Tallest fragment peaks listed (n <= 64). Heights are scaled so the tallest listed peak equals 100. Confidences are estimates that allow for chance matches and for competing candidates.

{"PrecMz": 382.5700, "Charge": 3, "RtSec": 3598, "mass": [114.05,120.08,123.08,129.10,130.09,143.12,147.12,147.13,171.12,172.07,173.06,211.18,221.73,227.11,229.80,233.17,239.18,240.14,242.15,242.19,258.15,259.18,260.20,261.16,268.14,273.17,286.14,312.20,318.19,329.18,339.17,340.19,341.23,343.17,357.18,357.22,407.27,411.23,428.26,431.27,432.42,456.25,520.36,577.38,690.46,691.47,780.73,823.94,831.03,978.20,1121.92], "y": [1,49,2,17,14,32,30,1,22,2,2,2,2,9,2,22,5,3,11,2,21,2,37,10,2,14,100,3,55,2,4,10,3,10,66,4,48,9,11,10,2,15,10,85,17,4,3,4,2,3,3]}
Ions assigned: Imm-F (120.08), y1-H2O (129.10), y1-NH3 (130.09), GI-CO internal (143.12), y1 (147.12), GI internal (171.12), b2 (173.06), IF-CO internal (233.17), GIA internal (242.15), y2-H2O (242.19), a3 (258.15), y2 (260.20), IF internal (261.16), b3-H2O (268.14), b3 (286.14), GIF internal (318.19), a4 (329.18), b4-H2O (339.17), GIAV internal (341.23), b4 (357.18), y3 (407.27), a5 (428.26), IGIF internal (431.27), b5 (456.25), y4 (520.36), y5 (577.38), y6 (690.46)
Sequence: DGIAVIGIFLK
Confidence in the match: 50%
Competing matches: DGLAVLGIFLK (prob. 50%)
The sequence fits with Ile and with Leu.
Neutral mass: 1144.688 Da

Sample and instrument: Material from Homo sapiens was analysed. The digest was prepared with trypsin. Fragmentation = HCD.